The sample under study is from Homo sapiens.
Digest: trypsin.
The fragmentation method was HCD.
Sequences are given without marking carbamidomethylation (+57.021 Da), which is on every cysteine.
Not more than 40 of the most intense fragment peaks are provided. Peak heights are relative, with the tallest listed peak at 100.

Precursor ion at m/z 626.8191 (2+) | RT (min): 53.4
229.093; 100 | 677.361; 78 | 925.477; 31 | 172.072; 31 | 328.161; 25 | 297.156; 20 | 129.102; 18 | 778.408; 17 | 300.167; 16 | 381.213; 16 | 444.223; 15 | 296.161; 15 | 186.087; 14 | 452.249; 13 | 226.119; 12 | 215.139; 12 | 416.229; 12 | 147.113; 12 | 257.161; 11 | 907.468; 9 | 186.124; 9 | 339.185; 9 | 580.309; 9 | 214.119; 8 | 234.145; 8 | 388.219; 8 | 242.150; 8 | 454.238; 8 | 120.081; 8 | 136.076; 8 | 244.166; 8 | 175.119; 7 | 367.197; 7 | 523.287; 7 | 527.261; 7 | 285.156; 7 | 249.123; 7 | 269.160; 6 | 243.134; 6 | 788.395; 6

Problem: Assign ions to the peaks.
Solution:
147.113 y1 +K
234.145 y2 +S
381.213 y3 +F
452.249 y4 +A
523.287 y5 +A
580.309 y6 +G
677.361 y7 +P
339.185 y7(2+)
778.408 y8 +T
925.477 y9 +F
172.072 b2 +(+43.01)-AG
229.093 b3 +G
328.161 b4 +V
129.102 y1-H2O
907.468 y9-H2O
454.238 y9-H2O(2+)
300.167 a4
214.119 internal-GGV
226.119 internal-PGA
249.123 internal-FT
297.156 internal-PGAA
444.223 internal-PGAAF
120.081 imm F

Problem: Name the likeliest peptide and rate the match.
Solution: (+43.01)-AGGVFTPGAAFSK (99%)

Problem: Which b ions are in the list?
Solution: b2, b3 and b4.

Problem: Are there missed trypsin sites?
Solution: No, none.